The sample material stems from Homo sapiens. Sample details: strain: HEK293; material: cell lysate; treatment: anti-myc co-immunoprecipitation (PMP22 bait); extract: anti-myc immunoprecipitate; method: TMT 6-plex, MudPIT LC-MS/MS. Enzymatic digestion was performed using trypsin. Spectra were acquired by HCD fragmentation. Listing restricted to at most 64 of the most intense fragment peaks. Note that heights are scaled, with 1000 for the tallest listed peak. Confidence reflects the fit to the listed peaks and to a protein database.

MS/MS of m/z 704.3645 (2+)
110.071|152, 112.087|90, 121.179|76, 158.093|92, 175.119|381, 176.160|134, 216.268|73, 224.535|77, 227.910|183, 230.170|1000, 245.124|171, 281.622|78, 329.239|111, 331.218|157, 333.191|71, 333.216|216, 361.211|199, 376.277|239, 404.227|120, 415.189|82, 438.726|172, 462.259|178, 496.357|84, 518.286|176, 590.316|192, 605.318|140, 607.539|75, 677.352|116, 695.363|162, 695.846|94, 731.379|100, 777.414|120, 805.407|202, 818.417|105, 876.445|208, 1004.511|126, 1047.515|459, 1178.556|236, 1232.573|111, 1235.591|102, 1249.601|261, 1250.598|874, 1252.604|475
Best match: [TMT6plex]-MTQSQAQAASR (confidence 99%)
Modified residues: a TMT 6/10/11-plex tag on the N-terminus; Chemical formula: C53[13C]4H99N18[15N]O20S; Theoretical neutral mass: 1406.7139 Da; Matched intensity: 52%; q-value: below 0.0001; Precursor neutral mass: 1406.714 Da
Annotated peaks: 112.087 is Imm-R-NH3; 158.093 is y1-NH3; 175.119 is y1; 230.170 is whole tag; 245.124 is y2-NH3; 333.191 is y3; 333.216 is a1; 361.211 is b1; 404.227 is y4; 462.259 is b2; 590.316 is b3; 677.352 is b4; 695.363 is precursor-H2O^2; 695.846 is precursor-NH3^2; 731.379 is y7; 777.414 is a5; 805.407 is b5; 818.417 is y8; 876.445 is b6; 1004.511 is b7; 1047.515 is y10